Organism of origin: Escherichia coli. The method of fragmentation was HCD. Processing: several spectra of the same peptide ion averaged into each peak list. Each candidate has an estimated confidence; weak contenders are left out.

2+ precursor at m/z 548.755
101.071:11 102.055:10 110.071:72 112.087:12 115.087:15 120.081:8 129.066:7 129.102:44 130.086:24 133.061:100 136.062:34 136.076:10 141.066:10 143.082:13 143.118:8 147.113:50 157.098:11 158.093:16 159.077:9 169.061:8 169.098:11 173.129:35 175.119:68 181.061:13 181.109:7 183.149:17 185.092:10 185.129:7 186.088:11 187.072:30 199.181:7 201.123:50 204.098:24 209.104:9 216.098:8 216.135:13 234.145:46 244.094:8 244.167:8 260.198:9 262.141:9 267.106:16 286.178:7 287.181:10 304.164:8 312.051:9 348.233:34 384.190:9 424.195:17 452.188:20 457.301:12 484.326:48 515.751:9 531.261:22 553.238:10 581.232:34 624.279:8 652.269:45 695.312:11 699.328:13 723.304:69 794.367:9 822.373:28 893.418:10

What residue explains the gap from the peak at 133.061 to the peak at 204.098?
The two peaks differ by 71.037; this matches alanine (A), residue mass 71.037.

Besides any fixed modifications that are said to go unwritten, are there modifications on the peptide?
No modifications to list.

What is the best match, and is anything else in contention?
* GDAAHEAAVAAN (near certain)

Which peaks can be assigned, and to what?
133.061: y1; 204.098: y2; 244.094: b3; 452.188: b5; 581.232: b6; 652.269: b7; 723.304: b8; 822.373: b9; 893.418: b10; 186.088: y2-H2O; 187.072: y2-NH3; 216.098: a3; 424.195: a5; 553.238: a6; 624.279: a7; 695.312: a8; 102.055: immonium E; 110.071: immonium H

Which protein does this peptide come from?
Bifunctional protein TrpGD (trpGD, P00904), residues 480 to 491.

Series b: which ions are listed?
b3, b5, b6, b7, b8, b9 and b10.

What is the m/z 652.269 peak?
The ion b7 accounts for m/z 652.269: the first 7 residues (GDAAHEA), charge 1+.